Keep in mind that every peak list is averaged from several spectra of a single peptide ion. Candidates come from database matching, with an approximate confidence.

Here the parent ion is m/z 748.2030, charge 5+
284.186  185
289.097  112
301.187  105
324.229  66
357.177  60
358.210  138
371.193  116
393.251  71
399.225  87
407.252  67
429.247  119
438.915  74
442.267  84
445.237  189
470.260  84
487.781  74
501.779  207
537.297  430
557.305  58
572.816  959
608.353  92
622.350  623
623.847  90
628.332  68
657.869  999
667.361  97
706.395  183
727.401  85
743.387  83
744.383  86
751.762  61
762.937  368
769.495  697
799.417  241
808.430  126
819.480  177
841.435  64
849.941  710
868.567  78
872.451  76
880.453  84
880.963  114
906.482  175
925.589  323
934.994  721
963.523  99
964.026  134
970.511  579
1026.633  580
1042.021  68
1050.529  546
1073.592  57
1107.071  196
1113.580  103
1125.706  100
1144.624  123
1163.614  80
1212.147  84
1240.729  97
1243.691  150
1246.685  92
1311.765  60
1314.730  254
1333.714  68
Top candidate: IRHPQEQLAAVAPLLC[Carbamidomethyl]AGITTYSPLRHWQAGPGK, confident, 99%
Mods: carbamidomethylation on C16 | Calculated monoisotopic mass: 3735.9784 Da | Share of listed intensity explained: 75% | Bond coverage: 21 of 33 | From protein: Aldehyde reductase YahK (yahK, P75691) | Protein positions: 143-176 | Taxon: Escherichia coli
Fragment matches: y3 = 301.187, y4 = 358.210, y5 = 429.247, y6 = 557.305, y7 = 743.387, y11 = 1246.685, y11 2+ = 623.847, y12 = 1333.714, y12 2+ = 667.361, y14 2+ = 799.417, y15 2+ = 849.941, y16 2+ = 906.482, y18 2+ = 970.511, y19 2+ = 1050.529, y20 2+ = 1107.071, y21 2+ = 1163.614, y22 2+ = 1212.147, y22 3+ = 808.430, b3 = 407.252, b7 2+ = 445.237, b8 2+ = 501.779, b9 = 1073.592, b9 2+ = 537.297, b10 = 1144.624, b10 2+ = 572.816, b11 = 1243.691, b11 2+ = 622.350, b12 = 1314.730, b12 2+ = 657.869, b12 3+ = 438.915, b13 2+ = 706.395, b14 2+ = 762.937, b15 2+ = 819.480, b18 2+ = 963.523, y15-NH3 2+ = 841.435, y19-NH3 2+ = 1042.021, b6-NH3 = 744.383, precursor 4+ = 934.994, internal-C[Carbamidomethyl]AG = 289.097, internal-PLL = 324.229, internal-EQL = 371.193, b18 2+ isotope = 964.026

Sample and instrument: The sample analysed here came from Escherichia coli. Fragmentation technique: HCD.